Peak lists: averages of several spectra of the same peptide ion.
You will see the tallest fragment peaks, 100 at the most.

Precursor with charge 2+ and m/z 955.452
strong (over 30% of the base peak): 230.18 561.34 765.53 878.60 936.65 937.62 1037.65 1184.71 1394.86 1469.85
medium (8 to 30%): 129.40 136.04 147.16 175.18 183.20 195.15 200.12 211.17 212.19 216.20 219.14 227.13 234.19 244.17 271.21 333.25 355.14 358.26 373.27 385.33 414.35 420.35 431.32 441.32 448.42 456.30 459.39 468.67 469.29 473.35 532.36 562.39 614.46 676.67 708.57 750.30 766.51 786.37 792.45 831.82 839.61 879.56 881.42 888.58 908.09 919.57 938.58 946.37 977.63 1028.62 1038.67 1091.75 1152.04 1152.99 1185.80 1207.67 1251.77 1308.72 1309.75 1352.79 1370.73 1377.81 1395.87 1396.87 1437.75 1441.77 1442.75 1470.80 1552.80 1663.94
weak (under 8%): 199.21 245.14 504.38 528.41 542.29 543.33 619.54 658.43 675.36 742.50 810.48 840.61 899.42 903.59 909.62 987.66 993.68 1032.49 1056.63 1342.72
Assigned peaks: 147.16 = y(1), 216.20 = y(2)-H2O, 230.18 = b(2), 234.19 = y(2), 333.25 = y(3), 358.26 = b(3), 431.32 = y(4)-NH3, 448.42 = y(4), 456.30 = b(4)-NH3, 473.35 = b(4), 543.33 = y(5)-H2O, 561.34 = y(5), 562.39 = y(5)+i, 708.57 = y(6), 765.53 = y(7), 766.51 = y(7)+i, 878.60 = y(8), 879.56 = y(8)+i, 946.37 = precursor-H2O²⁺, 977.63 = y(9), 1032.49 = b(9), 1091.75 = y(10), 1251.77 = y(11), 1308.72 = y(12), 1309.75 = y(12)+i, 1437.75 = y(13), 1552.80 = y(14)
Candidate: TQQDEGC(+57.02)NVLGFLDVSK
Confidence in the match: secure
Runners-up: none found
PTMs: carbamidomethylation on C7
Elemental formula: C80H128N22O30S
Calculated mass: 1908.8887 Da
Backbone bonds with an ion: 15 of 16

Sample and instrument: The sample derives from Zea mays. The peptide ions were fragmented by HCD. Fragment tolerance: 0.5 m/z.